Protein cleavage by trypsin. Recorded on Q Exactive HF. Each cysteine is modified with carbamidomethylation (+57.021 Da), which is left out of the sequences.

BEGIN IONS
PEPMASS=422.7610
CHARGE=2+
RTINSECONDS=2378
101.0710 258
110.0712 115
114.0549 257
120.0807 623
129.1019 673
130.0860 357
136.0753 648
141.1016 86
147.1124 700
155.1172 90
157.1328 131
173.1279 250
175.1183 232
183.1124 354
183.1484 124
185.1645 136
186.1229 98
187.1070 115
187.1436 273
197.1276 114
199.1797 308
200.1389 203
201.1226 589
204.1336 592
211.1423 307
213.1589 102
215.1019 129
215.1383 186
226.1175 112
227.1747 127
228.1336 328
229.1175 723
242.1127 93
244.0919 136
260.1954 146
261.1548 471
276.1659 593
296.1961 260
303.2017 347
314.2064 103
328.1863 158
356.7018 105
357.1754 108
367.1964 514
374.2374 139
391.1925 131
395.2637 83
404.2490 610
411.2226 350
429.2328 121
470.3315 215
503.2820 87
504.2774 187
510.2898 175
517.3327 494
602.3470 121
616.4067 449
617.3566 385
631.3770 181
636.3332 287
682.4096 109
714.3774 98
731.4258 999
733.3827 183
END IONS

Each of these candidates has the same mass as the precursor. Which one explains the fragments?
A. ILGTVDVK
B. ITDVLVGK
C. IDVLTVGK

C fits best. Count of matched b and y ions: 3 for A, 6 for B and 9 for C.

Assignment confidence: very high
Interpreted peaks:
129.1019	y1-H2O
130.0860	y1-NH3
147.1124	y1
186.1229	y2-H2O
187.1070	y2-NH3
201.1226	a2
204.1336	y2
229.1175	b2
296.1961	int VLT-H2O
303.2017	y3
314.2064	int VLT
328.1863	b3
404.2490	y4
429.2328	int DVLT
517.3327	y5
616.4067	y6
731.4258	y7